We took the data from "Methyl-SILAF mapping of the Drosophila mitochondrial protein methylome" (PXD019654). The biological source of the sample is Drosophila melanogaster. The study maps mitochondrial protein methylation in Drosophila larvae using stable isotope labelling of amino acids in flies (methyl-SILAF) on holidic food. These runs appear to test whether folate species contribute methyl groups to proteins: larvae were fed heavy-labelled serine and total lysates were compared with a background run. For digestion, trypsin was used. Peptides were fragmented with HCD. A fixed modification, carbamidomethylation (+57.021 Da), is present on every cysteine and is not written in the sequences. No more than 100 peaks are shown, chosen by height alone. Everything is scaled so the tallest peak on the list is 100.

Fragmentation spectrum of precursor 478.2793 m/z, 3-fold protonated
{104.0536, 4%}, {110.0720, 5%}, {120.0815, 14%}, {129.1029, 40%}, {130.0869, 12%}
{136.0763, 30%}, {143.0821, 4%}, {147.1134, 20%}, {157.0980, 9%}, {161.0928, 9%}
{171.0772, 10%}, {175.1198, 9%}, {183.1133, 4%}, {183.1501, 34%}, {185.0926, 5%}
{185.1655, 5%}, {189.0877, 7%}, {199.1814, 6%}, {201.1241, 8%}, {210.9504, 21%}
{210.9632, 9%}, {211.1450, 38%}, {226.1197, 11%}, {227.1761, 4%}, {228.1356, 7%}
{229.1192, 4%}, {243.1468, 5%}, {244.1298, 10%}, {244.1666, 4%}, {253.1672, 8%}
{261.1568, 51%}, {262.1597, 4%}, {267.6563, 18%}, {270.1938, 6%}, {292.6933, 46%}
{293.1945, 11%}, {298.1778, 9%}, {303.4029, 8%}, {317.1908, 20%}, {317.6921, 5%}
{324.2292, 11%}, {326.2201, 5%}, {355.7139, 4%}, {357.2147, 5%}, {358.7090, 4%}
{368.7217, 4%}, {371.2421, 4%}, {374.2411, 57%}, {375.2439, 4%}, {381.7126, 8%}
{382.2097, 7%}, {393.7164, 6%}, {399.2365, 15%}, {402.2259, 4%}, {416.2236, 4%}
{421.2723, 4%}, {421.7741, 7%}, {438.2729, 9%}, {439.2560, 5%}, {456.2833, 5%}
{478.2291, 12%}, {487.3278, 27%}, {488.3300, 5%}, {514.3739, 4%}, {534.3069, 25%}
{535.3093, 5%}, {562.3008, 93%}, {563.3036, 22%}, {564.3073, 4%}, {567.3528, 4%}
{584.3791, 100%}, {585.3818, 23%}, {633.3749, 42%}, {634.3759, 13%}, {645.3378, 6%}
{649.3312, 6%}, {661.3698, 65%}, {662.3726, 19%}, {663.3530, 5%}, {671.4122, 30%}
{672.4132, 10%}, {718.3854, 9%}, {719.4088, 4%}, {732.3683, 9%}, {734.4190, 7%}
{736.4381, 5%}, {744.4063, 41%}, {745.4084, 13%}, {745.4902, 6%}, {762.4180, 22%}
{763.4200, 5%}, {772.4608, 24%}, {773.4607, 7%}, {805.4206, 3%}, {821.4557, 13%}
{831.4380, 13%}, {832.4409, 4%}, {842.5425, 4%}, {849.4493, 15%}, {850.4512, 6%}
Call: LREYVTSPIINK
ID confidence: 0.99
Mods: none
Mass error: +5.2 ppm
Bonds covered: 10 of 11
Protein: ATP synthase subunit O, mitochondrial (ATPsynO, Q24439)
Position in protein: 70-81
Observed mass: 1431.816 Da
Order taken from the database: L1-R2
Labelled peaks: 147.11 y1, 261.16 y2, 374.24 y3, 487.33 y4, 244.17 y4²⁺, 584.38 y5, 292.69 y5²⁺, 671.41 y6, 772.46 y7, 270.19 b2, 399.24 b3, 562.30 b4, 661.37 b5, 762.42 b6, 381.71 b6²⁺, 849.45 b7, 129.10 y1-H2O, 130.09 y1-NH3, 243.15 y2-H2O, 244.13 y2-NH3, 357.21 y3-NH3, 567.35 y5-NH3, 253.17 b2-NH3, 744.41 b6-H2O, 831.44 b7-H2O, 416.22 b7-H2O²⁺, 371.24 a3, 534.31 a4, 633.37 a5, 734.42 a6, 821.46 a7, 157.10 int(SP-CO), 161.09 int(TS-CO), 171.08 int(TS-H2O), 183.11 int(VT-H2O), 183.15 int(PI-CO), 185.09 int(SP), 189.09 int(TS), 199.18 int(II-CO), 201.12 int(VT), 211.15 int(PI), 227.18 int(II), 228.14 int(IN), 298.18 int(SPI), 324.23 int(PII), 438.27 int(PIIN), 136.08 Y immonium, 262.16 y2 iso1, 293.19 y5²⁺ iso1, 375.24 y3 iso1, 488.33 y4 iso1, 535.31 a4 iso1, 563.30 b4 iso1, 564.31 b4 iso2, 585.38 y5 iso1, 634.38 a5 iso1, 662.37 b5 iso1, 672.41 y6 iso1, 745.41 b6-H2O iso1, 763.42 b6 iso1, 773.46 y7 iso1, 832.44 b7-H2O iso1, 850.45 b7 iso1